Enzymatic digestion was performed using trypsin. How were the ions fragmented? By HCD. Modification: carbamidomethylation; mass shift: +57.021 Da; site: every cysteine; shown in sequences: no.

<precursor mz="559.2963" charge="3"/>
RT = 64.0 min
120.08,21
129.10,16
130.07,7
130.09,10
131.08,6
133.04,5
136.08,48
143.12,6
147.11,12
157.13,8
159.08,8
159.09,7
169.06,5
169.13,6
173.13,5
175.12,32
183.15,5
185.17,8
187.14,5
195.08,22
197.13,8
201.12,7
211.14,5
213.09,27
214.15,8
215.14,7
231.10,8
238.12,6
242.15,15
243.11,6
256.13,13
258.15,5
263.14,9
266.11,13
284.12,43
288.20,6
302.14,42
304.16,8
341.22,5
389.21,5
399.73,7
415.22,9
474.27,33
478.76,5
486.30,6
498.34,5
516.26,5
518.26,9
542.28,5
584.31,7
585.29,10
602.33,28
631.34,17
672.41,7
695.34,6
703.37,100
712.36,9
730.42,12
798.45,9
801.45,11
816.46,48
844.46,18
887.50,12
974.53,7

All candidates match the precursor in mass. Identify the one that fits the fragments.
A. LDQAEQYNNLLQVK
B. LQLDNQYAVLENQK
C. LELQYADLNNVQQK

B, sequence LQLDNQYAVLENQK.

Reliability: probable, 90%
Identified fragments:
147.11: y(1)
389.21: y(3)
518.26: y(4)
631.34: y(5)
730.42: y(6)
801.45: y(7)
242.15: b(2)
584.31: b(5)
712.36: b(6)
129.10: y(1)-H2O
130.09: y(1)-NH3
258.15: y(2)-NH3
695.34: b(6)-NH3
136.08: immonium Y